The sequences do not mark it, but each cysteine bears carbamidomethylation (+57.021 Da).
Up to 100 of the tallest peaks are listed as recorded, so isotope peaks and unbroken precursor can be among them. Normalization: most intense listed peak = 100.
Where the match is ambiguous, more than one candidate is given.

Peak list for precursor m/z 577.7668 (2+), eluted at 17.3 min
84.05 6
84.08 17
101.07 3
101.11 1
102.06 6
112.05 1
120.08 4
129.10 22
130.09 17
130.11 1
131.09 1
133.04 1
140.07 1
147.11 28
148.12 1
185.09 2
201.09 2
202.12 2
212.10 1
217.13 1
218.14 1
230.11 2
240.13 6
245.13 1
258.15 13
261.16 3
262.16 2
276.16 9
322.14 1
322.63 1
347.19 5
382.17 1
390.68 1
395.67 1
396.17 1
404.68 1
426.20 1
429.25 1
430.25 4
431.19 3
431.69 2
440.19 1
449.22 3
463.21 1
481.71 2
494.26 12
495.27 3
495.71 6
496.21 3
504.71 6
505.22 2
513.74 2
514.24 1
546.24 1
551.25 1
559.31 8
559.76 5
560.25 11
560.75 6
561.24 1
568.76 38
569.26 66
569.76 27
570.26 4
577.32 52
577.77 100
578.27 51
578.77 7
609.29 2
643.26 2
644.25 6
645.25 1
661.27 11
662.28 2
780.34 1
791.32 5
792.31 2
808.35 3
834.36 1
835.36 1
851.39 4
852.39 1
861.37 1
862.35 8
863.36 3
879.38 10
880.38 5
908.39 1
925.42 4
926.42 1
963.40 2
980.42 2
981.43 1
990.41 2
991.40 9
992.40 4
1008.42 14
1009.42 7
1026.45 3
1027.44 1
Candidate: QTCRDFAEK
ID confidence: near certain, 99%
Calculated mass: 1153.5186 Da
Share of listed intensity explained: 82%
Bonds covered: 7 of 8
Source protein: Short-chain specific acyl-CoA dehydrogenase, mitochondrial (Acads, Q07417)
Residues: 43-51
Organism: Mus musculus
Stretches of unproven order: C3-R4
Annotation: 84.05 immonium E-H2O; 84.08 immonium K-NH3; 101.07 a1; 101.11 immonium K; 102.06 immonium E; 120.08 immonium F; 129.10 y1-H2O; 130.09 y1-NH3; 130.11 y1-H2O M+1; 131.09 y1-NH3 M+1; 133.04 immonium C(cam); 147.11 y1; 148.12 y1 M+1; 201.09 AE internal; 202.12 a2; 212.10 b2-H2O; 230.11 b2; 258.15 y2-H2O; 276.16 y2; 322.14 b5-H2O²⁺; 322.63 b5-NH3²⁺; 347.19 y3; 395.67 b6-H2O²⁺; 396.17 b6-H2O²⁺ M+1; 404.68 b6²⁺; 431.19 b7-H2O²⁺; 431.69 b7-H2O²⁺ M+1; 440.19 b7²⁺; 463.21 y7²⁺; 494.26 y4; 495.27 y4 M+1; 495.71 b8-H2O²⁺; 496.21 b8-H2O²⁺ M+1; 504.71 b8²⁺; 505.22 b8²⁺ M+1; 513.74 y8²⁺; 514.24 y8²⁺ M+1; 546.24 b4; 568.76 precursor-H2O²⁺; 569.26 precursor-NH3²⁺; 569.76 precursor-NH3²⁺ M+1; 570.26 precursor-NH3²⁺ M+2; 577.77 precursor²⁺; 578.27 precursor²⁺ M+1; 578.77 precursor²⁺ M+2; 609.29 y5; 643.26 b5-H2O; 644.25 b5-NH3; 645.25 b5-NH3 M+1; 661.27 b5; 662.28 b5 M+1; 780.34 a6; 791.32 b6-NH3; 808.35 b6; 851.39 a7; 852.39 a7 M+1; 861.37 b7-H2O; 862.35 b7-NH3; 863.36 b7-NH3 M+1; 879.38 b7; 880.38 b7 M+1; 908.39 y7-NH3; 925.42 y7; 926.42 y7 M+1; 980.42 a8; 981.43 a8 M+1; 990.41 b8-H2O; 991.40 b8-NH3; 992.40 b8-NH3 M+1; 1008.42 b8; 1009.42 b8 M+1

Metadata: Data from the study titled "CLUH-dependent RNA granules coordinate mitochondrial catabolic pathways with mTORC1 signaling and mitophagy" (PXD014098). The sample was sourced from Mus musculus. Sample conditions: material: primary hepatocytes; genotype: liver-specific Cluh knockout. For digestion, trypsin was used. The mass spectrometer used was Q Exactive, with HCD as the fragmentation method.